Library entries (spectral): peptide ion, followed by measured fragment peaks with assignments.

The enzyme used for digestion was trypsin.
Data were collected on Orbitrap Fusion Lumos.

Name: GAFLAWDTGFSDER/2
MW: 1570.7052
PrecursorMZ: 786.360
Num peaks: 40
120.0805 724 F immonium
159.0914 76 W immonium
175.1185 155 y1
200.1026 46
231.1122 146
233.1645 107 int FL-CO
242.1497 36
258.1238 39 b3-H2O
261.1585 83 int FL
268.1646 29
276.1335 598 b3
285.1913 33
287.1744 43
302.1488 82
304.1607 555 y2
313.1848 58
319.1750 102
332.1974 36 int AFL
347.1699 109
361.2223 81 a4
389.2173 122 b4
415.2342 72
419.1858 30 y3
432.2593 121 a5
460.2552 83 b5
506.2168 54 y4
653.2875 61 y5
710.3073 208 y6
767.3293 32
793.3370 40
811.3556 726 y7
872.4665 41
908.3710 55 y8-H2O
909.3599 40 y8-NH3
926.3813 590 y8
1094.4486 88 y9-H2O
1112.4602 999 y9
1165.4933 42 y10-H2O
1183.4980 820 y10
1296.5840 126 y11
Match confidence: 99%

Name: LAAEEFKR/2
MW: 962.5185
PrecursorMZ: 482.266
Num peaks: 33
110.0710 14
115.0864 31 int AA-CO
129.1021 38
143.0812 32 int AA
147.1128 10
157.1333 288 a2
173.0917 33 int AE-CO
175.1187 140 y1
185.1281 247 b2
201.0863 47 int AE
256.1651 36 b3
259.0932 11 int EE
272.1245 13 int AAE
276.1710 12 int FK
286.1876 11 y2-NH3
303.2131 27 y2
330.1295 17 int AEE
357.2125 11
372.1966 15
450.2815 109 y3
561.3113 21
561.3159 11 y4-H2O
562.3005 11 y4-NH3
579.3242 242 y4
690.3554 93 y5-H2O
691.3418 16 y5-NH3
708.3661 328 y5
761.3975 13 y6-H2O
762.3756 28 y6-NH3
779.4023 999 y6
832.4255 11 y7-H2O
833.4174 21 y7-NH3
850.4395 636 y7
Match confidence: 99%

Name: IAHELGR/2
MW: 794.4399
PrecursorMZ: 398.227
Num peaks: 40
110.0711 351 H immonium
120.0805 83
129.1020 90
130.0862 47
147.1126 57
157.1334 76 a2
171.1124 78 int LG
175.1185 66 y1
181.1099 28 int AH-CO
185.1282 27 b2
192.0764 31
199.1074 38
209.1030 112 int AH
215.1131 29 y2-NH3
232.1405 38 y2
239.1132 32 int HE-CO
251.1496 29
266.1241 27
266.1603 47
267.1082 72 int HE
284.1710 76
288.1547 38
322.1861 51 b3
324.1588 50
335.1481 26
338.1447 35 int AHE
338.7098 42
341.6843 258 y6^2
345.2237 217 y3
347.7156 132
389.2174 32 p-H2O^2
456.2560 50 y4-H2O
474.2659 489 y4
496.3244 44
579.3647 31
597.3704 116
611.3245 999 y5
682.3611 159 y6
694.4266 36
827.4349 106
Match confidence: 99%

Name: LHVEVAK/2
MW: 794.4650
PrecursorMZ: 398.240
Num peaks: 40
110.0713 224 H immonium
116.0706 347
120.0807 512
129.1022 459 y1-H2O
130.0863 288 y1-NH3
143.0815 310
147.1128 402 y1
161.0920 951
166.0611 179
171.0764 168
186.1237 174
189.0869 301
204.1342 999
218.1499 193 y2
219.1498 152
223.1553 128 a2
228.0978 179
229.1187 165
234.1236 159
237.1345 126
246.1082 113
251.1502 413 b2
261.1231 146
303.2025 743
306.1446 642
317.2183 126 y3
348.1647 97
350.2186 117 b3
365.1790 224
393.1754 211
446.2608 102 y4
450.2706 444
465.2456 126 int HVEV
479.2612 127 b4
521.3085 270
545.3296 249 y5
608.3401 510
659.3530 125
682.3878 531 y6
695.3723 261
Match confidence: 99%

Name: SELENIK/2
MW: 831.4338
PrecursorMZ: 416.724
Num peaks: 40
102.0548 74 E immonium
126.0548 299
129.1021 103 y1-H2O
130.0861 72 y1-NH3
144.0653 71
147.1127 179 y1
153.0659 31
154.0496 264
158.0920 22
171.0761 317
172.0602 43
175.1188 73
189.0867 999 a2
197.1282 96
199.0709 33 b2-H2O
200.1390 150 int NI-CO
215.1386 92 int EL-CO
217.0815 416 b2
225.1225 29 int EL-H2O
226.0822 52 int EN-H2O
228.1336 37 int NI
243.1334 220 int EL
244.0924 155 int EN
260.1964 180 y2
288.2019 42
312.1520 24 b3-H2O
354.1629 40
357.1746 558 int LEN
357.2112 49 y3-NH3
374.2391 286 y3
442.2648 134
470.2600 58 int LENI
485.2709 144 y4-H2O
486.2595 60 y4-NH3
503.2814 330 y4
616.3651 867 y5
649.2916 23
727.3974 82 y6-H2O
745.4080 75 y6
767.3904 39
Match confidence: 99%

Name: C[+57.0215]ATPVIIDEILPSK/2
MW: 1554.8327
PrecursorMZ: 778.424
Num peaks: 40
113.0707 76
133.0426 143 a1
141.0653 97
147.1121 99 y1
169.1329 245 int PV-CO
173.0919 117 int AT
187.0530 91
197.1280 291 int PV
199.1802 76
204.0796 480 a2
232.0745 635 b2
234.1444 137 y2
280.1653 111 int TPV-H2O
298.1749 125 int TPV
310.2116 248 int PVI
315.1109 120 b3-H2O
316.0944 149
331.1967 999 y3
333.1217 965 b3
358.1590 181 int IDE
423.2956 154 int PVII
444.2818 253 y4
471.2428 279 int IIDE
538.3218 101 int PVIID
584.3257 200
617.3254 76
667.3661 424 int PVIIDE
686.4024 110 y6
768.4081 75
780.4474 389
801.4374 210 y7
893.5375 81
914.5168 417 y8
1027.5979 433 y9
1126.6545 128
1223.7211 590 y11
1225.7462 96
1306.7504 95 y12-H2O
1324.7609 72 y12
1783.8387 73
Match confidence: 99%